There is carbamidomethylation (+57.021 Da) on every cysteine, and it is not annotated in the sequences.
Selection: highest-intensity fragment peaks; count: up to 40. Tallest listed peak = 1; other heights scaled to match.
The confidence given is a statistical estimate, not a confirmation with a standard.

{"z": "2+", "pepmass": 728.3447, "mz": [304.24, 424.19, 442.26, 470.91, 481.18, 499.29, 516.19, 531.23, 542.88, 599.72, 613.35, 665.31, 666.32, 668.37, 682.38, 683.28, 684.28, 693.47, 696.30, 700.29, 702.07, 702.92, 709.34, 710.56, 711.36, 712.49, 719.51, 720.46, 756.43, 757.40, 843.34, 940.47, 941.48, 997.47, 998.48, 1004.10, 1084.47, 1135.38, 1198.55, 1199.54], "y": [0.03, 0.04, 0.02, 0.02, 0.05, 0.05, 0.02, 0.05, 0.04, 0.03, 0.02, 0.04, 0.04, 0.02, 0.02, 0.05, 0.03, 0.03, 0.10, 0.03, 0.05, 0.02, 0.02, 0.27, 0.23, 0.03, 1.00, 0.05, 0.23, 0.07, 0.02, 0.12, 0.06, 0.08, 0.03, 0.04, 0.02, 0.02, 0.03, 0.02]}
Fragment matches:
- 304.24: y2 +ER
- 531.23: y4 +NI
- 756.43: y6 +PQ
- 843.34: y7 +S
- 940.47: y8 +P
- 997.47: y9 +G
- 1084.47: y10 +S
- 542.88: y10++
- 1198.55: y11 +N
- 599.72: y11++
- 516.19: b5
- 613.35: b6 +P
- 700.29: b7 +S
- 442.26: b4-NH3
- 682.38: b7-H2O
- 683.28: b7-NH3
- 719.51: precursor-H2O++
- 684.28: b7-NH3 iso1
- 757.40: y6 iso1
- 941.48: y8 iso1
- 998.48: y9 iso1
- 1199.54: y11 iso1
Peptide matches: {"QENSGPSPQNIER": 0.99}
Formula: C58H94N20O24; Monoisotopic mass: 1454.6750 Da; Bond coverage: 8 of 12; Precursor neutral mass: 1454.675 Da; Order not fixed by the main ion series: Q1-E2, P8-Q9, N10-I11, E12-R13

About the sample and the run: The sample was obtained from Magallana gigas. Sample conditions: material: gill mitochondria; extract: phosphoprotein-enriched mitochondrial proteins. Protease for the digest: trypsin. Low-resolution MS/MS; allow 0.5 m/z on fragment masses.